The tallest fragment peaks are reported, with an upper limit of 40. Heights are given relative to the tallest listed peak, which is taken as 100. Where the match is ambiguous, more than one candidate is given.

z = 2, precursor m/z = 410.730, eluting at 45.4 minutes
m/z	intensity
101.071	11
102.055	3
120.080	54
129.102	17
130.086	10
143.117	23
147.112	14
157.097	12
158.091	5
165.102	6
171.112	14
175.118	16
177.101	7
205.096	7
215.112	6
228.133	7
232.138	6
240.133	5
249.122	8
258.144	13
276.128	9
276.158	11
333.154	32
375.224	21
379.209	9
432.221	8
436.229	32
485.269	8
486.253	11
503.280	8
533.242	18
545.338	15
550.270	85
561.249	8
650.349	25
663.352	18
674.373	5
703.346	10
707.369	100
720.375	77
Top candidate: LGFQVEK
How sure: 99%
Alternatives: none in contention
Chemical formula: C38H61N9O11 | Monoisotopic mass: 819.4491 Da | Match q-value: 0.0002 | Source protein: CheY homolog (cheY1, Q6BBL2) | Protein's organism: Vibrio cholerae | Residues the ladder does not order: none
Labelled peaks: y6 707.369, imm. F 120.080, internal GFQ 333.154, y5 650.349, a2 143.117, y3 375.224, y1-H2O 129.102, y1 147.112, b2 171.112, y2-H2O 258.144, y2 276.158, y4-NH3 486.253, imm. Q 101.071, y1-NH3 130.086, y4-H2O 485.269, y4 503.280, internal GFQV 432.221, internal GF-CO 177.101, internal QV 228.133, internal GF 205.096, imm. E 102.055

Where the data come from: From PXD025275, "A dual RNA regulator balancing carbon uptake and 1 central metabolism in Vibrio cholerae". Sample from Vibrio cholerae O1 biovar El Tor str. N16961. Protease for the digest: trypsin. Spectra were recorded on Q Exactive Plus using HCD fragmentation.